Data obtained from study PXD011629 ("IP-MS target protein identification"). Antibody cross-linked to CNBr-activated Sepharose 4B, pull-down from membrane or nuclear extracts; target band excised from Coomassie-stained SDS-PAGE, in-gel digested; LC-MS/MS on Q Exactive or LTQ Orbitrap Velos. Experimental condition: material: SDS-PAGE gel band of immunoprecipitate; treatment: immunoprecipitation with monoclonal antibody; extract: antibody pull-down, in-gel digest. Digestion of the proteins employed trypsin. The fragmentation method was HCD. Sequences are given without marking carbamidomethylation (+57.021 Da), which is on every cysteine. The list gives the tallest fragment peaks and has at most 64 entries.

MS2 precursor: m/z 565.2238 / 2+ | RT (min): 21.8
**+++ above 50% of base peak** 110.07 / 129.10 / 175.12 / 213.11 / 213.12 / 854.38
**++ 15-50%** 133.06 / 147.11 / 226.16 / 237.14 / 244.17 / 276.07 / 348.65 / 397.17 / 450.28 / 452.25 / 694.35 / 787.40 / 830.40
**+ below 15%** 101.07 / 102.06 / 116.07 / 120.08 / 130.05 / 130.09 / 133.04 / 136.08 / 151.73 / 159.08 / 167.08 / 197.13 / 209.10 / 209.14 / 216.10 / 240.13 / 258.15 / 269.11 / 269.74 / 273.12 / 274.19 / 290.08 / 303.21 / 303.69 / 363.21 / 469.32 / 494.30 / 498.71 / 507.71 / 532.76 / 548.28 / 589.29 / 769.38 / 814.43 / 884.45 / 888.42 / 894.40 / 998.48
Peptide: DCCEDFKR (99%)
Mods: only the fixed ones
Elemental formula: C44H68N14O17S2
Matched intensity: 24%
Bonds covered: 6 of 7
Residues whose order the peaks leave open: E4-D5
Fragment matches: imm. E at 102.06, imm. F at 120.08, imm. C(cam) at 133.04, y1 at 175.12, b2 at 276.07, y2 at 303.21, y3 at 450.28, y7-H2O++ at 498.71, y7++ at 507.71, y4-NH3 at 548.28, y5 at 694.35, y6 at 854.38